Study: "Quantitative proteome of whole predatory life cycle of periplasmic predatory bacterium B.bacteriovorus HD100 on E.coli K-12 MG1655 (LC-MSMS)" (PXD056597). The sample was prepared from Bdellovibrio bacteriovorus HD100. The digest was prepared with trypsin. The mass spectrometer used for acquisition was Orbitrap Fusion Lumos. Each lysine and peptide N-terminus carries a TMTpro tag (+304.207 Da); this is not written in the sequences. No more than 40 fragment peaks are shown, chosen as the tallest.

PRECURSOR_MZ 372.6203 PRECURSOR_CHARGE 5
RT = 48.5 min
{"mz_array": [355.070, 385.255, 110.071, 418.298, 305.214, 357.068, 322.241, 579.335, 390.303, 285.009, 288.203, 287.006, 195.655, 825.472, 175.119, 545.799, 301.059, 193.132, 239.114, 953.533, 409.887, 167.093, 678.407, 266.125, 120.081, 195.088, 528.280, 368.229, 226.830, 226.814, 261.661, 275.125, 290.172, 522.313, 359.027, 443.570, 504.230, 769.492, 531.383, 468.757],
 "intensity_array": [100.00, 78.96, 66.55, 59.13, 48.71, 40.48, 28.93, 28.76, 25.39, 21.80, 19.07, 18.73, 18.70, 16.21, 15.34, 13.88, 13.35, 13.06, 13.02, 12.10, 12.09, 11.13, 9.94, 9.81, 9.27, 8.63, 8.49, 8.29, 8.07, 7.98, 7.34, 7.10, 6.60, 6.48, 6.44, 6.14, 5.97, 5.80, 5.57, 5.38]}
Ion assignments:
mz,ion
175.12,y1 +R
288.20,y2 +L
385.26,y3 +P
193.13,y3^2
522.31,y4 +H
261.66,y4^2
579.34,y5 +G
290.17,y5^2
678.41,y6 +V
825.47,y7 +F
953.53,y8 +Q
545.80,y9^2 +H
409.89,y10^3 +H
443.57,y11^3 +T
418.30,b1 +I
531.38,b2 +L
769.49,b4 +TH
368.23,y3-NH3
468.76,y8-NH3^2
390.30,a1
167.09,internal GH-CO
195.09,internal GH
239.11,internal TH
266.13,internal HQ
275.13,internal HH
504.23,internal THHQ
110.07,imm. H
120.08,imm. F
305.21,whole tag
Possible sequences:
#1 ILTHHQFVGHPLR - near certain, 99%
PTMs: only the fixed ones | Monoisotopic mass: 1858.0651 Da | Precursor mass error: +0.0 ppm | Intensity explained: 66% | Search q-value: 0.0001 | Source protein: NADH-quinone oxidoreductase subunit C/D (nuoC, Q6MIR5) | Location: 130-142 | Species: Bdellovibrio bacteriovorus